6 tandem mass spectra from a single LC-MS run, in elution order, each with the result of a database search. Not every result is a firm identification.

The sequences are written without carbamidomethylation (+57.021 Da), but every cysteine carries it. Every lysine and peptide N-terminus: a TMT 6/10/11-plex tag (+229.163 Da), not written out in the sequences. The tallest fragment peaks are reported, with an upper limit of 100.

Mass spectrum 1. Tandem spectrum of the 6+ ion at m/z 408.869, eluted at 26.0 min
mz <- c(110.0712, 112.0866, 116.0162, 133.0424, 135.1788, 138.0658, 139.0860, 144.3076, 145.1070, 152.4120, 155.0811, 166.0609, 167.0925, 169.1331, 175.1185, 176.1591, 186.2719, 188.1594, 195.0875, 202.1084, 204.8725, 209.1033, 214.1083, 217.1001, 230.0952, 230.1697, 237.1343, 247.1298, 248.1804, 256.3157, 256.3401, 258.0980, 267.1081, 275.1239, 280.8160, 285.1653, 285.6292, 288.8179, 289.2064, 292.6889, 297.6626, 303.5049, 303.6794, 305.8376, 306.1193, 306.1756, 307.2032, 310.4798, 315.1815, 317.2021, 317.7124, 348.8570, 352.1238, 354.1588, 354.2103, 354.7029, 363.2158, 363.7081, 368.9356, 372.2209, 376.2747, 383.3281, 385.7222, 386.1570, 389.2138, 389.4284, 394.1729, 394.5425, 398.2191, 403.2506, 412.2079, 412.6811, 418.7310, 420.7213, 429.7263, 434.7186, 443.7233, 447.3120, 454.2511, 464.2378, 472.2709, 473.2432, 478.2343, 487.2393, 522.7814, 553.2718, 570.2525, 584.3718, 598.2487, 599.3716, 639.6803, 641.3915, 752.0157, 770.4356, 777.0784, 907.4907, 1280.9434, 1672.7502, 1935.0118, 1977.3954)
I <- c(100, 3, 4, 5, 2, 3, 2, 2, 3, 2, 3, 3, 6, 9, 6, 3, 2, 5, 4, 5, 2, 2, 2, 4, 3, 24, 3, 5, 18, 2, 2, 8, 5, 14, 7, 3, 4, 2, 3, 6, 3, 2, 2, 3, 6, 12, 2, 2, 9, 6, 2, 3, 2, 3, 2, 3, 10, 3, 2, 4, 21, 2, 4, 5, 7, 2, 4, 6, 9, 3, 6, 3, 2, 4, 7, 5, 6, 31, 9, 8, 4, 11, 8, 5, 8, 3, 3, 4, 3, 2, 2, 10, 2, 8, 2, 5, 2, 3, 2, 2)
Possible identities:
  SSS(ph)RPCSPVHHHEGHAK	50%
  SS(ph)SRPCSPVHHHEGHAK	45%
These differ only in where the modification sits.
Ion assignments under the best match: immonium H (110.0712), y2 (447.3120), tag ion (230.1697), y1 (376.2747), HH internal (275.1239), y4 (641.3915), y6++ (454.2511), b4-H3PO4++ (315.1815), y5 (770.4356), y7++ (522.7814), GH-CO internal (167.0925), y8+++ (394.5425), y3++ (292.6889), b6-H3PO4++ (443.7233), b1 (317.2021), b7-H3PO4++ (487.2393), y6 (907.4907), HE internal (267.1081), immonium C(cam) (133.0424), HH-CO internal (247.1298), y5++ (385.7222), y3 (584.3718), GH internal (195.0875), VH internal (237.1343), a1 (289.2064), immonium R-NH3 (112.0866), b5-H3PO4++ (363.7081), y7+++ (348.8570), HA internal (209.1033)

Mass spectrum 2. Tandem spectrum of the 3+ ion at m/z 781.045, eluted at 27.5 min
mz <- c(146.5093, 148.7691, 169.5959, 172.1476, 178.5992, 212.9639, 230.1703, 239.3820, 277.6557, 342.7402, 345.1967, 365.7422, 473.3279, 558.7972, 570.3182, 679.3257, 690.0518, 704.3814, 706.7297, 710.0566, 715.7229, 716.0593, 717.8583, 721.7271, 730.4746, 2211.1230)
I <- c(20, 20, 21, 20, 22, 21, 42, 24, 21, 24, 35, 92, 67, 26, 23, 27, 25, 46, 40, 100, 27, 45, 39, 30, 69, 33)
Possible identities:
  DRS(ph)PHRSSPS(ph)DTRPK	30%
  DRS(ph)PHRS(ph)SPSDTRPK	30%
  DRS(ph)PHRSS(ph)PSDTRPK	15%
  DRSPHRSS(ph)PS(ph)DTRPK	5%
  other	20%
These differ only in where the modification sits.
Ion assignments under the best match: y4++ (365.7422), y4 (730.4746), y2 (473.3279), tag ion (230.1703), b1 (345.1967), b3-H3PO4 (570.3182)

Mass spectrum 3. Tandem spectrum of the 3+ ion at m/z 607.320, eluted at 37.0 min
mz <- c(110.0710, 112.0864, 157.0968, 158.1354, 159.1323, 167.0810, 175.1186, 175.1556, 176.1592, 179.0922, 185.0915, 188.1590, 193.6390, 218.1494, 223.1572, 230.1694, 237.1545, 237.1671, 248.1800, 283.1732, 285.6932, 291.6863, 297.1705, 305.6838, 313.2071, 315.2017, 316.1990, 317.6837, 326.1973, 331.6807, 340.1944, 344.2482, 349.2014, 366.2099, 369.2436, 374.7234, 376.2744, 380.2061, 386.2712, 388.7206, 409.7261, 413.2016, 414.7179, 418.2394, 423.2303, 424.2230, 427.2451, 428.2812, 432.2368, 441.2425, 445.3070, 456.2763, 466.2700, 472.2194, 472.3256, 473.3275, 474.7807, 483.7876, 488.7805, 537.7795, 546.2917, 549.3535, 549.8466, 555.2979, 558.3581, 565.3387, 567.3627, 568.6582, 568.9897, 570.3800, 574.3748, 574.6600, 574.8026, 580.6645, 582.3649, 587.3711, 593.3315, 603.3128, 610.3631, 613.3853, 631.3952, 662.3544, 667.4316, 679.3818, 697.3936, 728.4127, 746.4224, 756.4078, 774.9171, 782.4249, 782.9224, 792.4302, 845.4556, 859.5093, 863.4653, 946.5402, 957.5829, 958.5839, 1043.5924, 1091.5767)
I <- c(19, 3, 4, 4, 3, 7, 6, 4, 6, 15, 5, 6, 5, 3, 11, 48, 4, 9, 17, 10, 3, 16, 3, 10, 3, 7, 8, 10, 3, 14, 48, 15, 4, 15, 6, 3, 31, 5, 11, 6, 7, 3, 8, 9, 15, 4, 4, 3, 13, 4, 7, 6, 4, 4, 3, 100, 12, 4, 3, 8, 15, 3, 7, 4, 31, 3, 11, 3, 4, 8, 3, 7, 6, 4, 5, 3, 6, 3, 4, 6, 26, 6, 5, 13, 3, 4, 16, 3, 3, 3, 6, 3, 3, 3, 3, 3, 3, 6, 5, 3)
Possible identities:
  RSHS(ph)PSIDGTPK	99%
Ion assignments: y2 (473.3275), b4-H3PO4++ (340.1944), tag ion (230.1694), y1 (376.2744), y4 (631.3952), immonium H (110.0710), y5 (746.4224), b8-H3PO4++ (546.2917), b6-H3PO4++ (432.2368), b4-H3PO4 (679.3818), b1 (386.2712), b3++ (305.6838), y2++ (237.1671), y4++ (316.1990), p-H3PO4+++ (574.6600), PS-H2O internal (167.0810), a2 (445.3070), b5-H3PO4++ (388.7206), b2-NH3 (456.2763), b3-NH3 (593.3315), y4-H2O (613.3853), b9-H3PO4++ (574.8026), b1++ (193.6390), PS internal (185.0915), y8 (1043.5924), a3 (582.3649), PS-CO internal (157.0968), b2++ (237.1545), b6-H2O++ (472.2194), b3 (610.3631), y5-H2O (728.4127), immonium R-NH3 (112.0864), y6 (859.5093), y3 (574.3748), PSID internal (413.2016), b8-H3PO4 (1091.5767), b3-NH3++ (297.1705), b6-H3PO4 (863.4653), y7 (946.5402), b7-H3PO4++ (488.7805)

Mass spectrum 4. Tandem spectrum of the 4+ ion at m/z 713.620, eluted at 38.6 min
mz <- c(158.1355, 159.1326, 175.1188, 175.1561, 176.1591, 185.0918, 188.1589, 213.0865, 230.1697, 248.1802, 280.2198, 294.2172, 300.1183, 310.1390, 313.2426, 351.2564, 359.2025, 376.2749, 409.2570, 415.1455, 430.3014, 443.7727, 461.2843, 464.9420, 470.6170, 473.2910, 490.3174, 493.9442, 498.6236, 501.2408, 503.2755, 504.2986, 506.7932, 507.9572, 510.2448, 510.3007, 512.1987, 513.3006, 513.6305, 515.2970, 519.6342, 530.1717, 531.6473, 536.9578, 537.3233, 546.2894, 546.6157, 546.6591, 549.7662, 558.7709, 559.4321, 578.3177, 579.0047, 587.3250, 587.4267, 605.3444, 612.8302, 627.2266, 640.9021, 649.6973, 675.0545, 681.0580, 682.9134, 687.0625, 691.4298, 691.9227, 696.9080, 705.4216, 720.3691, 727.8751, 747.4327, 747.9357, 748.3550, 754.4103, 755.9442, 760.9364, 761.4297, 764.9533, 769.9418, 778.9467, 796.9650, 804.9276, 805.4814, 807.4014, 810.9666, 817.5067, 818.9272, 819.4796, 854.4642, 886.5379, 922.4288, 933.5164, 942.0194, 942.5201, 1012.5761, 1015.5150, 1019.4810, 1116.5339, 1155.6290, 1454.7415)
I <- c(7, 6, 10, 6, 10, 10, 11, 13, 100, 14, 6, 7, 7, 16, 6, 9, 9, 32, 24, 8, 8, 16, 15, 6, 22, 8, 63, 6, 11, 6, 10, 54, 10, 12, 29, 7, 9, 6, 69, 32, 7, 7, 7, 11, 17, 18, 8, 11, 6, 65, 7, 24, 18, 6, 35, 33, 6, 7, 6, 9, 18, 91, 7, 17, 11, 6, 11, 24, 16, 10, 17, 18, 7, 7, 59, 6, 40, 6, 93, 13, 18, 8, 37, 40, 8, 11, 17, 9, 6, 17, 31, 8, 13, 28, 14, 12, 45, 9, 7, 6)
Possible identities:
  KRPS(ph)RSQEEVPPDSDDNK	65%
  KRPSRS(ph)QEEVPPDSDDNK	35%
These differ only in where the modification sits.
Ion assignments under the best match: tag ion (230.1697), b9-H3PO4++ (769.9418), y8++ (558.7709), y2 (490.3174), y7 (1019.4810), y5 (807.4014), b1 (587.4267), y3 (605.3444), y1 (376.2749), y6 (922.4288), y7++ (510.2448), b8-H3PO4++ (705.4216), b9+++ (546.2894), b9++ (818.9272), y4 (720.3691), PPD internal (310.1390), b8+++ (503.2755), y8 (1116.5339), b10-H3PO4++ (819.4796), PPDSD internal (512.1987), PDSD internal (415.1455), y2-NH3 (473.2910), b1++ (294.2172), PDS internal (300.1183), PDSDD internal (530.1717), PPDSDD internal (627.2266), b8++ (754.4103), a1 (559.4321), y8-H2O++ (549.7662), y7-H2O++ (501.2408), b7-H3PO4++ (640.9021)

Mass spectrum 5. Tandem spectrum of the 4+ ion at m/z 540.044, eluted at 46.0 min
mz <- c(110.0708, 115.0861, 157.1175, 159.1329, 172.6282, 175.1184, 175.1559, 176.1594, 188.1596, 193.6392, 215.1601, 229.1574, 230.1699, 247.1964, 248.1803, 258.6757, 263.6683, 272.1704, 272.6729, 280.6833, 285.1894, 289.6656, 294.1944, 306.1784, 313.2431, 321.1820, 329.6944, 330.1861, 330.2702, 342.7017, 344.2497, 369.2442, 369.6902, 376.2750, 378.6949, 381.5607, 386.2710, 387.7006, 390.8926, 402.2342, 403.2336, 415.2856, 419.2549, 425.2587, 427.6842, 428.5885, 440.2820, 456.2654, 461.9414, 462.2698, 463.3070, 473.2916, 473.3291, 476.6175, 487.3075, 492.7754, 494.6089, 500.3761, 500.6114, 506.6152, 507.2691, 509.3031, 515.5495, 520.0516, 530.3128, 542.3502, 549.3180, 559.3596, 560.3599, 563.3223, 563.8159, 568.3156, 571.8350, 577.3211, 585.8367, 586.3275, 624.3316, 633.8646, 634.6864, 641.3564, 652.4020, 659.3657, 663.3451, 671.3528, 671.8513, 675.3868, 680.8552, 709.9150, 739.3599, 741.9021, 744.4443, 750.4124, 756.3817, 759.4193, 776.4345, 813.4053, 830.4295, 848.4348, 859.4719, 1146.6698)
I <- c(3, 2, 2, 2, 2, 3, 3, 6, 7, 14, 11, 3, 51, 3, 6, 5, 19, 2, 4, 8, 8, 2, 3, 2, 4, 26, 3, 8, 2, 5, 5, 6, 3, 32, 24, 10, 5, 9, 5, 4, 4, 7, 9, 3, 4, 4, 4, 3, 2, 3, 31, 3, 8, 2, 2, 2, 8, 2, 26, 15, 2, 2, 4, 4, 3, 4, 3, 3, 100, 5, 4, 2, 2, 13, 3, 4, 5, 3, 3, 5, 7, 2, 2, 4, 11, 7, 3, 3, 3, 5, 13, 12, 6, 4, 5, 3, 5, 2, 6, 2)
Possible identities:
  RAS(ph)DDGKLTDPSK	99%
Ion assignments: y3 (560.3599), tag ion (230.1699), y1 (376.2750), y2 (463.3070), b4-H3PO4++ (321.1820), b5-H3PO4++ (378.6949), b3-H3PO4++ (263.6683), b1++ (193.6392), b10-H3PO4++ (750.4124), y3++ (280.6833), y4 (675.3868), y8++ (652.4020), GK internal (415.2856), b5-H3PO4 (756.3817), y5 (776.4345), b4-H3PO4 (641.3564), b1 (386.2710), p-H3PO4++++ (515.5495), y3-H2O (542.3502), b2-NH3 (440.2820), b5++ (427.6842), b2++ (229.1574), b6-H3PO4 (813.4053), DGK internal (530.3128), b7-H3PO4++ (585.8367), y9++ (709.9150), y3-NH3++ (272.1704)

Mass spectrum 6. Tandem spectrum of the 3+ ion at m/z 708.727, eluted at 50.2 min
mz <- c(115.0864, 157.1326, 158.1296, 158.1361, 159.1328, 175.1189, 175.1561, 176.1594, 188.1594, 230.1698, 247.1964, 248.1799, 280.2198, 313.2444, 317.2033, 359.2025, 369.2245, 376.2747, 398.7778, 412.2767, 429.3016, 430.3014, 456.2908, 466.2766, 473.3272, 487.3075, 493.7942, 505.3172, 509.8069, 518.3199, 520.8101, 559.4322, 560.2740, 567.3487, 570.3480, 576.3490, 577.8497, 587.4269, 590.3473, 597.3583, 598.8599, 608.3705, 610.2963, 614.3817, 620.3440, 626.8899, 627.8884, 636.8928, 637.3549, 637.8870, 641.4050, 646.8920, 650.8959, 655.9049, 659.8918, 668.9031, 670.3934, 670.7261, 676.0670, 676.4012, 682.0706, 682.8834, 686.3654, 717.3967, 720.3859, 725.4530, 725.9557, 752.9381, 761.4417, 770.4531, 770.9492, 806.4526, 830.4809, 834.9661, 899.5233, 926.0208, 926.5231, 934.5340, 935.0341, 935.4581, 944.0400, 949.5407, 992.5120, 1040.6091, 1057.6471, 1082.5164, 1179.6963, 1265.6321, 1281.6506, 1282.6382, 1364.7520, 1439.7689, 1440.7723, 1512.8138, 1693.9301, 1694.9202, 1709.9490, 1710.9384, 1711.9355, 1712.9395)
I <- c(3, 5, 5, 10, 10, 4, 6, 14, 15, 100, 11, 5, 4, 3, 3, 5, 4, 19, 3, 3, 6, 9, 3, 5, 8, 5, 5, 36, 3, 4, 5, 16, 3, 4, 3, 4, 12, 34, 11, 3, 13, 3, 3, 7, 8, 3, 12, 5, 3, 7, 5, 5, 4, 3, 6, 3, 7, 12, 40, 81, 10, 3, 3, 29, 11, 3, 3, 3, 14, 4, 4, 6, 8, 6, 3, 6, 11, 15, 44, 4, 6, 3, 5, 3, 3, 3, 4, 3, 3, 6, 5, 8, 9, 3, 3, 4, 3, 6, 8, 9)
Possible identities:
  KPS(ph)ASERLPDEK	80%
  KPSAS(ph)ERLPDEK	20%
These differ only in where the modification sits.
Ion assignments under the best match: tag ion (230.1698), p-H3PO4+++ 13C (676.4012), p-H3PO4+++ (676.0670), y2 (505.3172), b1 (587.4269), y4 (717.3967), y1 (376.2747), a1 (559.4322), b10-H3PO4++ (761.4417), b7-H3PO4++ (598.8599), y11-H3PO4++ (720.3859), y11-H3PO4 13C (1440.7723), y11-H3PO4 (1439.7689), y5 (830.4809), y3 (620.3440), y2-H2O (487.3075), b5-NH3 (992.5120), y6++ (493.7942), y4++ (359.2025), b6-H3PO4++ (520.8101), b5-H3PO4++ (456.2908), b6-H3PO4 (1040.6091), y9++ (637.3549)

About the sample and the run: Sample species: Homo sapiens. Tryptic phosphopeptides enriched by Fe(III)-IMAC, TMT 10-plex labeled, mixed, high pH C18 fractionated; nano LC-MS/MS on Q Exactive, MS2-based TMT quantitation. Recorded for this sample: material: biliary tract cancer cells; strain: KKU-213; time: 30 min; extract: Fe(III)-IMAC phosphopeptide enrichment. Protease used: trypsin. The instrument in this experiment was Q Exactive.